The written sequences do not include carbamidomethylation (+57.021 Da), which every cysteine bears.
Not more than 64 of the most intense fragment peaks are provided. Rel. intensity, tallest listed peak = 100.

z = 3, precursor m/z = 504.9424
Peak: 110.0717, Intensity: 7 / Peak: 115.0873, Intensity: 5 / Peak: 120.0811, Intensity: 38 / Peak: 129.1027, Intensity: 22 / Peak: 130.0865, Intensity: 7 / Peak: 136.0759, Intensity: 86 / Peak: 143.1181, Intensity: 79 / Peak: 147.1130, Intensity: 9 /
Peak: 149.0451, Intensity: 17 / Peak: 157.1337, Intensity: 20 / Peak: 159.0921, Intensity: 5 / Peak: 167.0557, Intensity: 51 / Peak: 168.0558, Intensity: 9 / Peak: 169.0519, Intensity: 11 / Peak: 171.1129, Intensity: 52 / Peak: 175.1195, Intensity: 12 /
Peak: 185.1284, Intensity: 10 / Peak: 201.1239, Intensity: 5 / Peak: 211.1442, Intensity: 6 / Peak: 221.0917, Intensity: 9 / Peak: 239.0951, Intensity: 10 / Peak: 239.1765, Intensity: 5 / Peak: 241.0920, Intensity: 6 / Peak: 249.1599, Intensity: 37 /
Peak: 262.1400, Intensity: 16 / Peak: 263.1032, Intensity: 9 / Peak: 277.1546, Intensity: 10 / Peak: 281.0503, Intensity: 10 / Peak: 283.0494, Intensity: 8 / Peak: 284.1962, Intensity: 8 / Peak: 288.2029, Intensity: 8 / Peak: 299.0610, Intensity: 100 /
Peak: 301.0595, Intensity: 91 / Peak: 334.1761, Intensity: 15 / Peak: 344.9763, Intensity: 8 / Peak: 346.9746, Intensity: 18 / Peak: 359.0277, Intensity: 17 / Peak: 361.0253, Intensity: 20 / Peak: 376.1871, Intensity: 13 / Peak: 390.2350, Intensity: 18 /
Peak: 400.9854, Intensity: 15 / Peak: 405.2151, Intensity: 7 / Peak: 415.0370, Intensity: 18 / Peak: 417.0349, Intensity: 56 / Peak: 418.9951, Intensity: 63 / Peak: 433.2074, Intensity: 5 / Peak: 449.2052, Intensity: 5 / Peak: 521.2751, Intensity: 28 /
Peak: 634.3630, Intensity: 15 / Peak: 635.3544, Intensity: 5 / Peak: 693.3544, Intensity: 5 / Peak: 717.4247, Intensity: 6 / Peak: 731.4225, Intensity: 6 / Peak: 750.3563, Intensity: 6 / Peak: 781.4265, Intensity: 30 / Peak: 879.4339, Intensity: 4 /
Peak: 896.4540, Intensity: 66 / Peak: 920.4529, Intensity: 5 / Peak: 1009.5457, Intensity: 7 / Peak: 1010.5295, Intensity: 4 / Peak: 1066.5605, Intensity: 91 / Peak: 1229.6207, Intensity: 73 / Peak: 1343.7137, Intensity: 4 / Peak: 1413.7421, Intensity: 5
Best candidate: VALYGIDFLMKDK
Match probability: 0.99
Not ruled out: nothing close
Precursor mass error: -0.3 ppm
Matched intensity: 56%
Order not fixed by the main ion series: none
What each peak is:
| m/z | ion |
|---|---|
| 1066.5605 | y9 |
| 136.0759 | Y immonium |
| 143.1181 | a2 |
| 1229.6207 | y10 |
| 896.4540 | y7 |
| 171.1129 | b2 |
| 120.0811 | F immonium |
| 249.1599 | internal LY-CO |
| 781.4265 | y6 |
| 521.2751 | y4 |
| 129.1027 | y1-H2O |
| 157.1337 | internal AL-CO |
| 390.2350 | y3 |
| 262.1400 | y2 |
| 334.1761 | internal LYG |
| 634.3630 | y5 |
| 376.1871 | internal IDF |
| 185.1284 | internal AL |
| 277.1546 | internal LY |
| 147.1130 | y1 |
| 221.0917 | internal YG |
| 263.1032 | internal DF |
| 284.1962 | b3 |
| 405.2151 | internal ALYG |
| 1009.5457 | y8 |
| 130.0865 | y1-NH3 |
| 433.2074 | internal GIDF |
| 449.2052 | internal YGID |
| 1413.7421 | y12 |
| 879.4339 | y7-NH3 |

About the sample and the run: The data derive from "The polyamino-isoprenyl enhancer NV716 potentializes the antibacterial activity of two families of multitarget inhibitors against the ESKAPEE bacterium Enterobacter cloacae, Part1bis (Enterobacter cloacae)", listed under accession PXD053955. The sample under study is from Enterobacter cloacae. Conditions of this sample: strain: ATCC 23355; material: cell lysate; extract: streptavidin enrichment of click-labelled proteins. Enzymatic digestion was performed using trypsin. Note that the instrument was Q Exactive Plus. Fragment peaks have been charge-reduced to 1+ wherever their charge could be determined.